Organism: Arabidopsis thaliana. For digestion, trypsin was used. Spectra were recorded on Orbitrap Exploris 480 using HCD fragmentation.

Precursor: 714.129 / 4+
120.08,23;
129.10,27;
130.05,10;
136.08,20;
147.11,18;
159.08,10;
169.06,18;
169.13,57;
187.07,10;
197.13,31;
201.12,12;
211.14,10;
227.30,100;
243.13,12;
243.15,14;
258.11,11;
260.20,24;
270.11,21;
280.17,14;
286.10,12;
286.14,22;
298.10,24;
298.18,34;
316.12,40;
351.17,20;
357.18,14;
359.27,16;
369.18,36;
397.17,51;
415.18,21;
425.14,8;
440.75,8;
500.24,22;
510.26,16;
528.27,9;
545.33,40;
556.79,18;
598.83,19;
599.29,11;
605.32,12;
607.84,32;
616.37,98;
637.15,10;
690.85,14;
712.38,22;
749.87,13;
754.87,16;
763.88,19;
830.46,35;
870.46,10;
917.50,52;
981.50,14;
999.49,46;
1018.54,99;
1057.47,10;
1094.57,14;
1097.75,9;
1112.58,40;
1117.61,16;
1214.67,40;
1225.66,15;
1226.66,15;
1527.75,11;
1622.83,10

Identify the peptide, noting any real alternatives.
EGQ(deam)VIGYLHQLGTELPVTSDVAGEVLK
Confidence in the match: secure

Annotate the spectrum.
- y1, 147.11
- y2, 260.20
- y3, 359.27
- y5, 545.33
- y6, 616.37
- y8, 830.46
- y9, 917.50
- y10, 1018.54
- y11, 1117.61
- y12, 1214.67
- y12^2, 607.84
- b2, 187.07
- b3, 316.12
- b4, 415.18
- b5, 528.27
- b14^2, 763.88
- y1-18, 129.10
- y12-18^2, 598.83
- b2-18, 169.06
- b3-18, 298.10
- b4-18, 397.17
- b5-18, 510.26
- b13-17^2, 690.85
- b14-18^2, 754.87
- b15-17, 1622.83
- a2, 159.08
- int. PV-28, 169.13
- int. PV, 197.13
- int. VT, 201.12
- int. LP, 211.14
- int. EL, 243.13
- int. AGE, 258.11
- int. PVT-18, 280.17
- int. GQ(deam)V, 286.14
- int. PVT, 298.18
- int. VAGE, 357.18
- int. PVTSD, 500.24
- imm. Y, 136.08